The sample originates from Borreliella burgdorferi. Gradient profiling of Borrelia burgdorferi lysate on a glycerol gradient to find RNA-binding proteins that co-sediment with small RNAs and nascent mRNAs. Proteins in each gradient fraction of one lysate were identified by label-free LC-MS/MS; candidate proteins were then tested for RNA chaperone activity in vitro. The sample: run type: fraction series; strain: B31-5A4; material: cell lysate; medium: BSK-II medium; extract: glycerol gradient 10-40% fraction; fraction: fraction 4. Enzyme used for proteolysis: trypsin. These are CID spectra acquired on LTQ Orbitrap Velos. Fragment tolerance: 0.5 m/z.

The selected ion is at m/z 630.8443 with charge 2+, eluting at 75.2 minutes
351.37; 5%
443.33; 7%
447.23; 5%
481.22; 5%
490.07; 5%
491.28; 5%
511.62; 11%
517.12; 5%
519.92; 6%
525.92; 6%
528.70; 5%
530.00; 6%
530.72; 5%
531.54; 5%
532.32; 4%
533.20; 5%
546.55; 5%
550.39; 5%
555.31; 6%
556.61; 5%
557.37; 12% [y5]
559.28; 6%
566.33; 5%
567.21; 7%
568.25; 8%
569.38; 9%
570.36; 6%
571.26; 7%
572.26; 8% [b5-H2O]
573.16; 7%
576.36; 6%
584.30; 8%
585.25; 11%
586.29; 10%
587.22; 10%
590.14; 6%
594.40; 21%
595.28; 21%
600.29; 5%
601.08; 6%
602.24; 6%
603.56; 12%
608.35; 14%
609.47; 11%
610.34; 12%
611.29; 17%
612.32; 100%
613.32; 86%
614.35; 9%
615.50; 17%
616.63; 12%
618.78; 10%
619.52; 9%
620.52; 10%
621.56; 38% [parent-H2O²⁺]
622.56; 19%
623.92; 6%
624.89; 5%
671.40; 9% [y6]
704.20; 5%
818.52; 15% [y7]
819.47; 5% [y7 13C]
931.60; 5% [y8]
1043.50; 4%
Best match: SLELFNPEIAK - 90%
Mass error: -1.7 ppm; Bond coverage: 4 of 10; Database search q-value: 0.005; Precursor neutral mass: 1259.674 Da; Order taken from the database: S1-E3, P7-K11